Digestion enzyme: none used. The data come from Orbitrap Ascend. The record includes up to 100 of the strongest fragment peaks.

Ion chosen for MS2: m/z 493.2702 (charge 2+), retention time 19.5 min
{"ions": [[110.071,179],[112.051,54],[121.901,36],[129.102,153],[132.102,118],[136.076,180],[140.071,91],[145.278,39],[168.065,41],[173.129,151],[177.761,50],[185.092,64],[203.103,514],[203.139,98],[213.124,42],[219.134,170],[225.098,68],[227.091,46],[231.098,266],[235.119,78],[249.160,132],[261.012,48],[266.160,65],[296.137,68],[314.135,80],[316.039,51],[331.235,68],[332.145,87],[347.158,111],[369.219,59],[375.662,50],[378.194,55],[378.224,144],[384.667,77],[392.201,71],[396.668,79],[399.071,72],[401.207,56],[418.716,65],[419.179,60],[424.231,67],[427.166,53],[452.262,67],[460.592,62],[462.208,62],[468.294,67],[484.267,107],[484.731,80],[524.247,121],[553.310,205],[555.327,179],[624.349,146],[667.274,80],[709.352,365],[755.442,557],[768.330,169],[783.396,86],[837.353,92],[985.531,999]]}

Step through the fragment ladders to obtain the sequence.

Converting the precursor at m/z 493.2702 (2+) to neutral mass gives 984.526 Da.

Here is the y series, read from the C-terminus and starting from water plus a proton (19.018):
y1 132.102: +113.084 = L/I
y2 203.139: +71.037 = A
y3 331.235: +128.096 = K
y4 468.294: +137.059 = H
y5 555.327: +87.033 = S
y7 755.442: +200.115 = possibly L/I + S, or T + V (order not shown)
Between the last y ion and the whole peptide (MH+): 230.09 = possibly E + T, or M + V (order not shown)

b ions read from the N-terminal end; the starting point is a proton (1.007):
b2 231.098: +230.091 = possibly E + T, or M + V (order not shown)
b3 332.145: +101.047 = T
b(n) 783.396: +451.251 = an open gap
From the final b ion to the full peptide (MH+, water subtracted): 184.13 = possibly A + L/I (order not shown)

From b 332.145, y 555.327 and the neutral mass: 99.07 = V

Result: [230.091]TVSHKAL, incomplete where a mass is shown. Leu and Ile weigh the same, so both are written L.

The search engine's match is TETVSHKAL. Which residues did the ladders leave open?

The gap of 230.091 is TE, calculated 230.090.
The whole peptide comes to 984.524 Da, against 984.526 measured.

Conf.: 0.99
Interpreted peaks: {"110.07": "H immonium", "132.10": "y1", "203.10": "a2", "203.14": "y2", "231.10": "b2", "314.14": "b3-H2O", "331.24": "y3", "332.15": "b3", "369.22": "y7-H2O²⁺", "378.22": "y7²⁺", "392.20": "b7²⁺", "418.72": "b8-H2O²⁺", "424.23": "internal SHKA", "452.26": "internal VSHK", "468.29": "y4", "484.27": "precursor-H2O²⁺", "555.33": "y5", "755.44": "y7", "783.40": "b7", "985.53": "precursor"}